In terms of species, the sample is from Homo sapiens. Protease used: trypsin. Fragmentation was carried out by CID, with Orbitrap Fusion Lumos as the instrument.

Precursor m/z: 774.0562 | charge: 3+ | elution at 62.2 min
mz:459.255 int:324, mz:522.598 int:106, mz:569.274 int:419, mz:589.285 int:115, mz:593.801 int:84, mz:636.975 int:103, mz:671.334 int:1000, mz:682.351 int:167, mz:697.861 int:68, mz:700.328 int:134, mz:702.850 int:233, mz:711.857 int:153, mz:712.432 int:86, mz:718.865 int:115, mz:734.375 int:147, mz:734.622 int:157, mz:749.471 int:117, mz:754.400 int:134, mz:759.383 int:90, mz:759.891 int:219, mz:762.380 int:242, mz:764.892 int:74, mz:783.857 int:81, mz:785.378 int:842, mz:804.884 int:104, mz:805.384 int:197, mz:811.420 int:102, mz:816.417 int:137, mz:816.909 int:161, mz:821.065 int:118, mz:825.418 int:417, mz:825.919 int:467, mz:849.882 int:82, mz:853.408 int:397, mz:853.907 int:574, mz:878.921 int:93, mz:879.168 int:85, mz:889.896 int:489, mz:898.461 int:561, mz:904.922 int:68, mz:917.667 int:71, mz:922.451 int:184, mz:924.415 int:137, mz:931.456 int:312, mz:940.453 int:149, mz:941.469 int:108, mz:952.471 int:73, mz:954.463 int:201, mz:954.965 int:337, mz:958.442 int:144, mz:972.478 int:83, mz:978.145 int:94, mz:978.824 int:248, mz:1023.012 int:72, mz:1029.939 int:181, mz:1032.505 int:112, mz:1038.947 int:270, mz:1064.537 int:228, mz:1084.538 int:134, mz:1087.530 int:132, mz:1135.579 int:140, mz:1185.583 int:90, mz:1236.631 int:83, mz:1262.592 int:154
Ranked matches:
#1 LYNKYPDAVATWLNPDPSQK 0.90
Monoisotopic mass: 2319.1535 Da; Organism: Homo sapiens; Peptide ends: one end was not made by the enzyme
Peak identities:
  459.255 y4
  671.334 y6
  785.378 y7
  898.461 y8
  1084.538 y9
  1185.583 y10
  682.351 b5
  1064.537 b9
  1135.579 b10
  1236.631 b11
  711.857 b12^2
  825.418 b14^2
  931.456 b16^2
  1087.530 b19^2
  762.380 b6-NH3
  702.850 b12-H2O^2
  759.383 b13-H2O^2
  759.891 b13-NH3^2
  816.417 b14-H2O^2
  816.909 b14-NH3^2
  922.451 b16-H2O^2
  569.274 YNKY internal
  825.919 b14^2 isotope